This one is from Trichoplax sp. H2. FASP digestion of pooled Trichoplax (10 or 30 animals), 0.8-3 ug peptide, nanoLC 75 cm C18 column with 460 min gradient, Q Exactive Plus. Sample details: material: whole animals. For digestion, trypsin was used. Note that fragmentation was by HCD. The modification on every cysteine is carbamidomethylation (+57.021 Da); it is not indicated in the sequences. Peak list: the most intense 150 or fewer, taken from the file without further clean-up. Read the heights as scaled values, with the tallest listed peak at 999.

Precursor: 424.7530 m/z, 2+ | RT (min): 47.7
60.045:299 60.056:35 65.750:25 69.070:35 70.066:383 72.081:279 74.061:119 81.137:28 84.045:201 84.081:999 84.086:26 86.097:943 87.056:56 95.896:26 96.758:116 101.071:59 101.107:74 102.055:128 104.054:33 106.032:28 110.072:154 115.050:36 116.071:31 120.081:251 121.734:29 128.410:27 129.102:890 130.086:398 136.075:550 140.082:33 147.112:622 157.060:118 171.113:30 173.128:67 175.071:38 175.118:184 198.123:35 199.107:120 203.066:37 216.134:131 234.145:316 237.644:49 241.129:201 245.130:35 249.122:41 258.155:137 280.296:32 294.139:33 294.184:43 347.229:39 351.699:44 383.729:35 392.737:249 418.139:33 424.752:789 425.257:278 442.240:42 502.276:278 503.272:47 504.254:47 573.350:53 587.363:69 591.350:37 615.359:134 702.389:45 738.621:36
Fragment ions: 147.112 y1 +K, 234.145 y2 +S, 347.229 y3 +I, 591.350 y5 +PF, 258.155 b2 +TR, 502.276 b4 +PF, 615.359 b5 +I, 702.389 b6 +S, 351.699 b6++, 129.102 y1-H2O, 130.086 y1-NH3, 216.134 y2-H2O, 241.129 b2-NH3, 74.061 a1, 587.363 a5, 424.752 precursor++, 245.130 internal PF, 60.045 immonium S, 70.066 immonium P, 84.081 immonium K-NH3, 86.097 immonium L/I, 101.107 immonium K, 120.081 immonium F, 425.257 precursor++ isotope
Peptide matches:
  TRPFISK - high
Mods: none
Formula: C39H65N11O10
Calculated monoisotopic mass: 847.4916 Da
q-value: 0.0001